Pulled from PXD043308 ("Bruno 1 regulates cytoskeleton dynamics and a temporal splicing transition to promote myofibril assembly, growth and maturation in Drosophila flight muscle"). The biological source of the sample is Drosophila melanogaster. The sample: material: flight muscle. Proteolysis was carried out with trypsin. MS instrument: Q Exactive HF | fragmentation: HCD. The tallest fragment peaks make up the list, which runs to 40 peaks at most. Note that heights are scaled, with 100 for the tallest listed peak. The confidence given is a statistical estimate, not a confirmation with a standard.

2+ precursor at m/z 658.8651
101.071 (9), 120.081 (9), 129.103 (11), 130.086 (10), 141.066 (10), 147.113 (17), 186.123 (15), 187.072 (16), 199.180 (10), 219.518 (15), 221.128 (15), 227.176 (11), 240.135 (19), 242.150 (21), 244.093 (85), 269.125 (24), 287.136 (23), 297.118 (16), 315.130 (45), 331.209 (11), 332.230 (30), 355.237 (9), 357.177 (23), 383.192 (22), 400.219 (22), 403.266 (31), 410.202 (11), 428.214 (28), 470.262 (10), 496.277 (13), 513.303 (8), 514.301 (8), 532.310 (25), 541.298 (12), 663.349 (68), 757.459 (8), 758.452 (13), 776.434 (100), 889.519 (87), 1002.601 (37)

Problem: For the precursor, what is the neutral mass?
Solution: The expression (m/z − 1.00728) × 2 evaluates to 1315.716 Da.

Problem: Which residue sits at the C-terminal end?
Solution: Lysine [K].

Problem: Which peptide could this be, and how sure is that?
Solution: {"ADGALLLMEAK(+57.02)K": "fairly high, 90%"}

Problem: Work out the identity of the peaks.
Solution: y1-H2O 129.103 | y1-NH3 130.086 | y1 147.113 | b2 187.072 | int LL-CO 199.180 | int LL 227.176 | int GAL 242.150 | b3 244.093 | a4 287.136 | b4-H2O 297.118 | b4 315.130 | y2 332.230 | int GALL 355.237 | int DGAL 357.177 | a5 400.219 | y3 403.266 | b5-H2O 410.202 | b5 428.214 | a6 513.303 | y4-H2O 514.301 | y4 532.310 | b6 541.298 | y5 663.349 | y6 776.434 | y7 889.519 | y8 1002.601